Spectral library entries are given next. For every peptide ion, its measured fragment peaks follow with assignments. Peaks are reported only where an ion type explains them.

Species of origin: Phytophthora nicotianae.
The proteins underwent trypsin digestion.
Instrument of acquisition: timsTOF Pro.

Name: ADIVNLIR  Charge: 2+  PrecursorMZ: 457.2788
401.289 72 y3
498.308 55 y4-NH3
515.332 563 y4
597.371 79 y5-NH3
614.400 999 y5
710.462 30 y6-NH3
727.486 476 y6
842.513 195 y7
Conf.: high

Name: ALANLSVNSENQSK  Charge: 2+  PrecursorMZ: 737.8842
466.262 119 b5-NH3
483.296 144 b5
553.301 235 b6-NH3
570.327 107 b6
692.314 269 y6
806.365 513 y7
905.440 507 y8
974.448 103 y9-H2O
992.472 999 y9
1105.551 249 y10
1219.596 344 y11
1290.637 251 y12
Conf.: high